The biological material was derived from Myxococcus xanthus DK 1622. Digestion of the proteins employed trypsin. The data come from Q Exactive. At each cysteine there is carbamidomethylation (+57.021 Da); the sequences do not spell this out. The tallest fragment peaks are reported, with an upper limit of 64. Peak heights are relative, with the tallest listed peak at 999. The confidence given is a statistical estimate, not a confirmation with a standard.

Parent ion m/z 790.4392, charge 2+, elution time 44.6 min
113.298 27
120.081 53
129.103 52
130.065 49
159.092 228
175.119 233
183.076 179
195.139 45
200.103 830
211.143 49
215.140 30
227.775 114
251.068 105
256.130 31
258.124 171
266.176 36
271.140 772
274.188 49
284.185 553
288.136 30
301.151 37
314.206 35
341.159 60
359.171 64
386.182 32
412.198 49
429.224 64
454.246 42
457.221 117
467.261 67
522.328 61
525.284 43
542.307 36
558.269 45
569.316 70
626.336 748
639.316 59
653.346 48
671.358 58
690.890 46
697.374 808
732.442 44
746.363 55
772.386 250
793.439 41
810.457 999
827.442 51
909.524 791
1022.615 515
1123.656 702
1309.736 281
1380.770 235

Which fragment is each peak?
{"175.119": "y1", "274.188": "y2", "569.316": "y5", "626.336": "y6", "697.374": "y7", "810.457": "y8", "909.524": "y9", "1022.615": "y10", "1123.656": "y11", "1309.736": "y12", "1380.770": "y13", "690.890": "y13^2", "200.103": "b2", "271.140": "b3", "457.221": "b4", "558.269": "b5", "671.358": "b6", "793.439": "y8-17", "183.076": "b2-17", "653.346": "b6-18", "429.224": "a4", "215.140": "internal TL", "258.124": "internal AW", "288.136": "internal WT", "314.206": "internal TLV", "341.159": "internal AWT-18", "359.171": "internal AWT", "386.182": "internal QAW", "159.092": "imm W"}

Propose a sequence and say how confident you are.
1) AQAWTLVLAGGTHVR 0.99

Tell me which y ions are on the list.
y1, y2, y5, y6, y7, y8, y9, y10, y11, y12 and y13.